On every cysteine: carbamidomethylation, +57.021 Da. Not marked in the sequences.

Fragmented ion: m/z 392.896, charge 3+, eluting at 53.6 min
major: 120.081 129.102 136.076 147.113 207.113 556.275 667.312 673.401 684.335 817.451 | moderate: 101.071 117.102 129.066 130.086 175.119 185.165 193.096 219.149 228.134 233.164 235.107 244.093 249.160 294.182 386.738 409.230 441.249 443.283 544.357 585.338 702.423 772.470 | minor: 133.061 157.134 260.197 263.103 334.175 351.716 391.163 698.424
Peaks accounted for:
a2	101.071
b2	129.066
Y immonium	136.076
y1	175.119
int. GYL	334.175
y7^2+	386.738
y8^2+	443.283
y5	544.357
y6	673.401
y7	772.470
b8	817.451
ID: AGYLVEALGKR
Confidence: 99%
Mods: none | Molecular formula: C53H89N15O15 | Matched intensity: 29% | Bond coverage: 7 of 10 | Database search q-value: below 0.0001

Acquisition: Digestion of the proteins employed trypsin. Data were collected with HCD fragmentation on Orbitrap Exploris 480.